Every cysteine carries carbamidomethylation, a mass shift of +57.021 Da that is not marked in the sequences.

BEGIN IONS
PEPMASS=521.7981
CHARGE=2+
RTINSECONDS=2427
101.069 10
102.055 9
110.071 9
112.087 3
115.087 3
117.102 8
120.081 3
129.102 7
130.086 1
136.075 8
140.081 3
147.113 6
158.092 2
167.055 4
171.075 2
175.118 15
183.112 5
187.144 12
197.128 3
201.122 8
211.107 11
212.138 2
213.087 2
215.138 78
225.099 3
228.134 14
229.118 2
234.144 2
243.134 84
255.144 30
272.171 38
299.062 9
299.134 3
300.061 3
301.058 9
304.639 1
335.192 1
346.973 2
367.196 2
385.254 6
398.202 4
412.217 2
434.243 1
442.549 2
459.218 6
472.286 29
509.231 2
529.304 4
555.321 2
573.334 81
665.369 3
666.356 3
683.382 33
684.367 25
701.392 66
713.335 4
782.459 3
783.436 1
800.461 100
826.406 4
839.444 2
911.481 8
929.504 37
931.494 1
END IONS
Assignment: IEVQTSIPR - 99%
Error: -0.2 ppm | Matched intensity: 82% | Backbone bonds with an ion: 8 of 8 | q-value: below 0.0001 | Measured neutral mass: 1041.582 Da | Residues the ladder does not order: none
Annotation:
101.069: imm. Q
102.055: imm. E
112.087: imm. R-NH3
158.092: y1-NH3
175.118: y1
183.112: int. SI-H2O
201.122: int. SI
211.107: int. EV-H2O
215.138: a2
228.134: y4-NH3^2+
229.118: int. EV
243.134: b2
255.144: y2-NH3
272.171: y2
385.254: y3
472.286: y4
555.321: y5-H2O
573.334: y5
683.382: y6-H2O
684.367: y6-NH3
701.392: y6
783.436: y7-NH3
800.461: y7
929.504: y8

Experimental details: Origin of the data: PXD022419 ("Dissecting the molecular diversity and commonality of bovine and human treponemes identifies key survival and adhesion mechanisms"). The sample: material: cell pellet. Digest: trypsin. The measurements were made on Q Exactive.